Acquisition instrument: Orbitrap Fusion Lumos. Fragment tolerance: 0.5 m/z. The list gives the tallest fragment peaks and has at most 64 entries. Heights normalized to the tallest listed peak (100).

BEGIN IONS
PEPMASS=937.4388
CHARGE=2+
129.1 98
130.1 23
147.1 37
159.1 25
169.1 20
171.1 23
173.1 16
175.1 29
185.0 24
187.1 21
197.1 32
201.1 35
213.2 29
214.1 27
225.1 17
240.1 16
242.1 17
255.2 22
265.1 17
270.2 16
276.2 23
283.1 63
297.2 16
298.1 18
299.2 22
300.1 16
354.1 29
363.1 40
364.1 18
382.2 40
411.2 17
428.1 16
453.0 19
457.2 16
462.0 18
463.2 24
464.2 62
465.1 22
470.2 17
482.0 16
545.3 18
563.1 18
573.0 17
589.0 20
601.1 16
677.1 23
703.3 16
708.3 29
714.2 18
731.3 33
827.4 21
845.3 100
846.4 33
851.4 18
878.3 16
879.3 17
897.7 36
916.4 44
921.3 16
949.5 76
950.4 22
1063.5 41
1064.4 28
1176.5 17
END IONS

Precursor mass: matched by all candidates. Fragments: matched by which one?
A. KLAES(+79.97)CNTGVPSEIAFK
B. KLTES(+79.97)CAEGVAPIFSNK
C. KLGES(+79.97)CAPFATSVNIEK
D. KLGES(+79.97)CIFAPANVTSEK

D.

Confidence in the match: 99%
Fragment ions: 147.1 is y1; 276.2 is y2; 363.1 is y3; 464.2 is y4; 563.1 is y5; 845.3 is y8; 916.4 is y9; 1063.5 is y10; 1176.5 is y11; 589.0 is y11^2; 242.1 is b2; 299.2 is b3; 428.1 is b4; 129.1 is y1-18; 731.3 is y7-17; 225.1 is b2-17; 411.2 is b4-17; 465.1 is y4 M+1; 846.4 is y8 M+1; 1064.4 is y10 M+1